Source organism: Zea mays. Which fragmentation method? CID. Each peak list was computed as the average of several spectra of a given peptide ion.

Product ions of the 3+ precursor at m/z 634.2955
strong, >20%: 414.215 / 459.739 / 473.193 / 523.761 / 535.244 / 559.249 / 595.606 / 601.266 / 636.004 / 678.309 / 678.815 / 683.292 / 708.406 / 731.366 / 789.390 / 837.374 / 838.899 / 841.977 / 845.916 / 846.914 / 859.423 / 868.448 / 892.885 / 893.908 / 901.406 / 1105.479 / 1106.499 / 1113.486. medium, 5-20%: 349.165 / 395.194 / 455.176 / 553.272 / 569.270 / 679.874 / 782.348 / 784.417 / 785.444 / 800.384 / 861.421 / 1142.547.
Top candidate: VQ[+0.9840]WMHIDMAGPVWSDK (firm, 99%)
Modifications: deamidation on Q2; Chemical formula: C86H125N21O24S2; Monoisotopic mass: 1899.8648 Da; Share of listed intensity explained: 41%; Cleavages seen: 9 of 15; Order taken from the database: Q2-M4, D7-M8, P11-V12, S14-K16
Peaks accounted for:
  349.17 y3
  455.18 WMH internal
  535.24 y4
  553.27 y10(2+)
  601.27 y11-17(2+)
  678.31 y12(2+)
  683.29 b5
  731.37 y6
  859.42 y8
  892.89 y15-17(2+)
  901.41 y15(2+)
  1105.48 y10
  1106.50 y10+i
  1113.49 b9